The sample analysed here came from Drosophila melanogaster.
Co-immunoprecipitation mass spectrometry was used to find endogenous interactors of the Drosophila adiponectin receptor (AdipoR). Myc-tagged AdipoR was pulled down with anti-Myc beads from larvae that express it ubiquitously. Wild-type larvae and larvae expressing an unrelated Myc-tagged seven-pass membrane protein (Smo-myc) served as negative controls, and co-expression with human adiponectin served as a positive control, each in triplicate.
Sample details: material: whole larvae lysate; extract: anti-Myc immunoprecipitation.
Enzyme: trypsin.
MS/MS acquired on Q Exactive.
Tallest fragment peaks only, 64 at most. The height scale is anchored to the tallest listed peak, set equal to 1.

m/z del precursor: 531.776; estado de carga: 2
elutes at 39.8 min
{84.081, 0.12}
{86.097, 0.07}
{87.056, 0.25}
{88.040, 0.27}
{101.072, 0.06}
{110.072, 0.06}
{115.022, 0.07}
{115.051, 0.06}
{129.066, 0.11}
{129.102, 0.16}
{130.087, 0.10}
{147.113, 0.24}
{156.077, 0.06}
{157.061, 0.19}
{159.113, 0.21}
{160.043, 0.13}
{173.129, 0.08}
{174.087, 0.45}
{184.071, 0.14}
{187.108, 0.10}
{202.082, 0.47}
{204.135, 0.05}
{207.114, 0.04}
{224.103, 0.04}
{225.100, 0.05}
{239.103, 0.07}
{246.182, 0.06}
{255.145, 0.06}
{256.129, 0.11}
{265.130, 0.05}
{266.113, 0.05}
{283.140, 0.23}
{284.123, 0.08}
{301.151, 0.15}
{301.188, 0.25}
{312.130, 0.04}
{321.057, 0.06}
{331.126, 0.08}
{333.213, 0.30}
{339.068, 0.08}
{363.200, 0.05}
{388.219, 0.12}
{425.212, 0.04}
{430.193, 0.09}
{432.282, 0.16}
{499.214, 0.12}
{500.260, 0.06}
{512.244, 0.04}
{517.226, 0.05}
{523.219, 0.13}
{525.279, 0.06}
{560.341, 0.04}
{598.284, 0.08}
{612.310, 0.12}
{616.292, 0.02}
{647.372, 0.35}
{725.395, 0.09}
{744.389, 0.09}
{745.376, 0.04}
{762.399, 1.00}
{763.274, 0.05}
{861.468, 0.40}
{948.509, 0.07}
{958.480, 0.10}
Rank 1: NSVDSQVSVK
Confidence: secure
Modified residues: none
Molecular formula: C43H75N13O18
Share of listed intensity explained: 66%
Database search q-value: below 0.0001
Order not fixed by the main ion series: none
Fragment matches:
- 147.113: y1
- 246.182: y2
- 333.213: y3
- 432.282: y4
- 560.341: y5
- 647.372: y6
- 762.399: y7
- 861.468: y8
- 948.509: y9
- 202.082: b2
- 301.151: b3
- 129.102: y1-H2O
- 130.087: y1-NH3
- 744.389: y7-H2O
- 745.376: y7-NH3
- 184.071: b2-H2O
- 283.140: b3-H2O
- 284.123: b3-NH3
- 87.056: a1
- 174.087: a2
- 159.113: int. SV-CO
- 187.108: int. SV
- 331.126: int. DSQ
- 430.193: int. VDSQ
- 84.081: imm. K-NH3
- 88.040: imm. D
- 101.072: imm. Q